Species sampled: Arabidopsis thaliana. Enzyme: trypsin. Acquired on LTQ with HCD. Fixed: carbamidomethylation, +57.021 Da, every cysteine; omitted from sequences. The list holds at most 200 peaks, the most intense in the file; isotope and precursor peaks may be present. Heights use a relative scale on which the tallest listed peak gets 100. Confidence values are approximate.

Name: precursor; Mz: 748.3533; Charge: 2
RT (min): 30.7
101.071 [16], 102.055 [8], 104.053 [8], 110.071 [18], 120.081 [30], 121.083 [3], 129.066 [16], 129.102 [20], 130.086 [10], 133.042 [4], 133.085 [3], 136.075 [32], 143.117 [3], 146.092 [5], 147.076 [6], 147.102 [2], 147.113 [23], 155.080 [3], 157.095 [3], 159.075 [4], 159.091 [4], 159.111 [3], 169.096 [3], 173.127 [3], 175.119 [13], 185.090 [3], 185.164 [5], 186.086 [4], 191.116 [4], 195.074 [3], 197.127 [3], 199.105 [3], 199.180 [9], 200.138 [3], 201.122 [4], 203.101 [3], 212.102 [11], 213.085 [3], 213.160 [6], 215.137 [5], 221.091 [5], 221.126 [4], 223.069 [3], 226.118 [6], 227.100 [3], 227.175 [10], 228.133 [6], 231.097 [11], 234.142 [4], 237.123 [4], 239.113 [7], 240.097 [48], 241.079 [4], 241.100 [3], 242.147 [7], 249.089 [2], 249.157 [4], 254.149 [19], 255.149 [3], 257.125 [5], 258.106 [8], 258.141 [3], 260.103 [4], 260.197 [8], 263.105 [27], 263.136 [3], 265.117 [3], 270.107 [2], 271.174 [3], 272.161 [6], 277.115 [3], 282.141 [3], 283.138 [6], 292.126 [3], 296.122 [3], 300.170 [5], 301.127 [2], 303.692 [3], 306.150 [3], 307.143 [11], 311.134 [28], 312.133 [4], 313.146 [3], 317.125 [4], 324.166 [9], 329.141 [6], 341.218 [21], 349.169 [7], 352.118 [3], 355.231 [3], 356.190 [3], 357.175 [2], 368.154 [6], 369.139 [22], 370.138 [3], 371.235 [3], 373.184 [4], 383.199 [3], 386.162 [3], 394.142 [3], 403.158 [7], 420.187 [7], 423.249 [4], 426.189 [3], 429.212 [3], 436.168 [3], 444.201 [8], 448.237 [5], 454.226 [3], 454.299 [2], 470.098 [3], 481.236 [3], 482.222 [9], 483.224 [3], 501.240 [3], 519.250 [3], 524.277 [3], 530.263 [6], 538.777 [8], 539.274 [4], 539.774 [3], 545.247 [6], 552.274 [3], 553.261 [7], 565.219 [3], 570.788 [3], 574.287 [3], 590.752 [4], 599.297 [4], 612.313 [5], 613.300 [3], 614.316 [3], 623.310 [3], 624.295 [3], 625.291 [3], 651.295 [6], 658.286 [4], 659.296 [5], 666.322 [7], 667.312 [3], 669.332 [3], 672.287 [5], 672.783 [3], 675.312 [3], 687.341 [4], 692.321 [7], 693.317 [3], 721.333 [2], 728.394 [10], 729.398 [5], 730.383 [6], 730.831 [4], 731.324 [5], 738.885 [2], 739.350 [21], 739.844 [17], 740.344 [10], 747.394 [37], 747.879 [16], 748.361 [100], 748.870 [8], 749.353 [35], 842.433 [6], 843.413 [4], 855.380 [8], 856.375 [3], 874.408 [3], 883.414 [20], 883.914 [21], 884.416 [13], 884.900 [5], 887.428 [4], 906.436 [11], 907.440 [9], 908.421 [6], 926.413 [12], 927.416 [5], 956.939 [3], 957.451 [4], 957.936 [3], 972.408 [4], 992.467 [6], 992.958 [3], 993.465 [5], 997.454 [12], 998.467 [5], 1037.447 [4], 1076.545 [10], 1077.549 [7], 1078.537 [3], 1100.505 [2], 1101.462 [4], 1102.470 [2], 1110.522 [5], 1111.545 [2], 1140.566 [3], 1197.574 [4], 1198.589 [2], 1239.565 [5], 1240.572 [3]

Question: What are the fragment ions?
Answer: 147.113 (y1), 307.143 (y2), 444.201 (y3), 545.247 (y4), 692.321 (y5), 855.380 (y6), 926.413 (y7), 997.454 (y8), 1110.522 (y9), 1239.565 (y10), 257.125 (b2), 386.162 (b3), 675.312 (b11++), 129.102 (y1-H2O), 130.086 (y1-NH3), 426.189 (y3-H2O), 908.421 (y7-H2O), 239.113 (b2-H2O), 240.097 (b2-NH3), 368.154 (b3-H2O), 369.139 (b3-NH3), 481.236 (b4-H2O), 482.222 (b4-NH3), 552.274 (b5-H2O), 553.261 (b5-NH3), 623.310 (b6-H2O), 624.295 (b6-NH3), 101.071 (a1), 739.350 (precursor-H2O++), 483.224 (int. AYFT), 102.055 (immonium E), 110.071 (immonium H), 120.081 (immonium F), 133.042 (immonium C(cam)), 136.075 (immonium Y), 121.083 (immonium F isotope), 241.100 (b2-NH3 isotope), 370.138 (b3-NH3 isotope), 927.416 (y7 isotope), 1240.572 (y10 isotope)

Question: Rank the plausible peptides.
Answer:
* QQELAAYFTHCK | 99%

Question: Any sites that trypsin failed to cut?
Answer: Zero missed sites.

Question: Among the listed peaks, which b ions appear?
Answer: b2, b3 and b11.

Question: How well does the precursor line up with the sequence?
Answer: From the calculated m/z, 748.3536, an error of -0.3 ppm follows.

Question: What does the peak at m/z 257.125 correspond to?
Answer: Identity of m/z 257.125: b2 - the first 2 residues (QQ), charge 1+.